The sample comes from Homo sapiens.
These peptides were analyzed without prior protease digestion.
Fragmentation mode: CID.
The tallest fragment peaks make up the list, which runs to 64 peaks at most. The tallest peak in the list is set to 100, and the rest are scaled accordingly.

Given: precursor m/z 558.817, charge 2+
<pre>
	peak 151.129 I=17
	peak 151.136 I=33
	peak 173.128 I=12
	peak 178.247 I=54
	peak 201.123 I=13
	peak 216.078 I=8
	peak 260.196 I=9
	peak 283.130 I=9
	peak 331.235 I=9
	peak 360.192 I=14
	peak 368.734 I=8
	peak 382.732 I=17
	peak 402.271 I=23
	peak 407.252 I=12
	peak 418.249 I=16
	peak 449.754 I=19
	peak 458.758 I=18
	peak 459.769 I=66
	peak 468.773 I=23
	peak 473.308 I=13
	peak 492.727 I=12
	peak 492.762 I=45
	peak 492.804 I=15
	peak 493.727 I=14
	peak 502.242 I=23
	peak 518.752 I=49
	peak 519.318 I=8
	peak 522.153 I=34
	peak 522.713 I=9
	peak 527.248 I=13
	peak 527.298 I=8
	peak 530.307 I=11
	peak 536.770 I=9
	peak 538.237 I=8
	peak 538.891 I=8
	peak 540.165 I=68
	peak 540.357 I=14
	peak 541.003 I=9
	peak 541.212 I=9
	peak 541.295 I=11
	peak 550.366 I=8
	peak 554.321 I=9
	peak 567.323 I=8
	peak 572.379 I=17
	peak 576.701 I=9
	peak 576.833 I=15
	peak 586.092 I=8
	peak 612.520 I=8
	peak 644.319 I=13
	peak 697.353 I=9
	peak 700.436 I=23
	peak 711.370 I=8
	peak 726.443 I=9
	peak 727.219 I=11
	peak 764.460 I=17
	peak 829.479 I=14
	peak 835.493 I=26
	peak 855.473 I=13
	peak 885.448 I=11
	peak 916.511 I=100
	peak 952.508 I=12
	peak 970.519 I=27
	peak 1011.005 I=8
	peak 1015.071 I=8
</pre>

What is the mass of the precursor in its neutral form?
1115.619 Da, the result of (m/z minus 1.00728) times 2.

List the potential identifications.
SLSEQVAAALK [confident, 99%]

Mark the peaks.
173.128  a2
201.123  b2
260.196  y2
331.235  y3
402.271  y4
449.754  y9-H2O²⁺
458.758  y9²⁺
473.308  y5
527.248  b5-H2O
572.379  y6
644.319  b6
697.353  b7-H2O
700.436  y7
829.479  y8
916.511  y9
952.508  b10-H2O
970.519  b10

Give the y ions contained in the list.
y2, y3, y4, y5, y6, y7, y8 and y9.

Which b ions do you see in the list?
b2, b6 and b10.

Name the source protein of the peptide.
Transcription factor JunD (JUND, P17535), residues 53 to 63.

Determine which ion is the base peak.
The signal at m/z 916.511 is annotated y9: the last 9 residues (SEQVAAALK), charge 1+.